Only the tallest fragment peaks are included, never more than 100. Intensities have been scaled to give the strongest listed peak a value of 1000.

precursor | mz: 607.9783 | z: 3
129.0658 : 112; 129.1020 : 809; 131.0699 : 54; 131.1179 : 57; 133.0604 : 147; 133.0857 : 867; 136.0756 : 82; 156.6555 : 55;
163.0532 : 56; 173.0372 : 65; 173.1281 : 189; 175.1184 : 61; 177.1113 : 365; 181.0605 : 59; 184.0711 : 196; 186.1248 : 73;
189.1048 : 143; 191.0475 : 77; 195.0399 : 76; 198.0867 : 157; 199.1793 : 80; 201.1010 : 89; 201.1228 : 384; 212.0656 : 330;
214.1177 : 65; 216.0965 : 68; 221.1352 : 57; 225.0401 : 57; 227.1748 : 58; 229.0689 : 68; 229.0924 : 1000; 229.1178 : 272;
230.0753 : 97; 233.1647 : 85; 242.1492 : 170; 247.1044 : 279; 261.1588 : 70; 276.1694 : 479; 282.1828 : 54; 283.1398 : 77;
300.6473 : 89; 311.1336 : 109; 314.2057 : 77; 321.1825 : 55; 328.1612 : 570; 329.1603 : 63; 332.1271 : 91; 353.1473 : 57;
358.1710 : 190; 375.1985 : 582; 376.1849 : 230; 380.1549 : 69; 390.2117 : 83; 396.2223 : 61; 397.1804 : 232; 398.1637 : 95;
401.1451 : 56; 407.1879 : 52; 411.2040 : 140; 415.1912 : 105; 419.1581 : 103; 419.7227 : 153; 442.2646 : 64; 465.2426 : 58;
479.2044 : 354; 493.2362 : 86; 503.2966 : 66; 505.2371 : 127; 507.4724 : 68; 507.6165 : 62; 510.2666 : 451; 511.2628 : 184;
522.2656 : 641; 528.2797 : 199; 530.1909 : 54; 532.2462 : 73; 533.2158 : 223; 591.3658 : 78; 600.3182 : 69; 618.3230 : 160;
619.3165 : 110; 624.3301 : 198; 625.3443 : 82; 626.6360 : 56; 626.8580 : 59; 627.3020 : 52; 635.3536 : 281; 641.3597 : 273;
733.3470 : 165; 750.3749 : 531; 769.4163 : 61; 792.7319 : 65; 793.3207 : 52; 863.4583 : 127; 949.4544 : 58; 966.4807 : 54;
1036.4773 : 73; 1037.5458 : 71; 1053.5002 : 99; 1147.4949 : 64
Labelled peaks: 133.0604 -> y1 +N, 247.1044 -> y2 +N, 375.1985 -> y3 +K, 522.2656 -> y4 +F, 635.3536 -> y5 +L, 750.3749 -> y6 +D, 863.4583 -> y7 +I, 1053.5002 -> y9 +SC, 229.0924 -> b2 +NN, 328.1612 -> b3 +V, 415.1912 -> b4 +S, 528.2797 -> b5 +L, 641.3597 -> b6 +L, 769.4163 -> b7 +Q, 230.0753 -> y2-NH3, 358.1710 -> y3-NH3, 505.2371 -> y4-NH3, 618.3230 -> y5-NH3, 733.3470 -> y6-NH3, 1036.4773 -> y9-NH3, 212.0656 -> b2-NH3, 311.1336 -> b3-NH3, 397.1804 -> b4-H2O, 398.1637 -> b4-NH3, 510.2666 -> b5-H2O, 624.3301 -> b6-NH3, 201.1010 -> a2, 163.0532 -> internal SC-CO, 173.0372 -> internal SC-H2O, 173.1281 -> internal SL-CO, 186.1248 -> internal NV-CO, 191.0475 -> internal SC, 198.0867 -> internal QS-H2O, 199.1793 -> internal LL-CO, 201.1228 -> internal SL, 214.1177 -> internal NV, 216.0965 -> internal QS, 227.1748 -> internal LL, 229.1178 -> internal ID, 233.1647 -> internal LF-CO, 242.1492 -> internal LQ, 261.1588 -> internal LF, 276.1694 -> internal FK, 314.2057 -> internal SLL, 332.1271 -> internal CID, 376.1849 -> internal DLF, 390.2117 -> internal FKN, 419.1581 -> internal SCID, 442.2646 -> internal SLLQ, 503.2966 -> internal LFKN
Suggested sequence: NNVSLLQSCIDLFKNN
Est. probability: 0.99
Competing matches: none
Elemental formula: C78H128N22O26S | Explained intensity: 63% | Bond coverage: 13 of 15 | Protein match: Sorting nexin-5 (SNX5, Q9Y5X3) | Species: Homo sapiens

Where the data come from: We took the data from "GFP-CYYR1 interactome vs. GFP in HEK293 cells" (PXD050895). Origin (species): Homo sapiens. Sample conditions: strain: HEK293; material: cell lysate; extract: GFP-Trap affinity pull-down. The protease used was trypsin. Data were collected with HCD fragmentation on Q Exactive HF-X.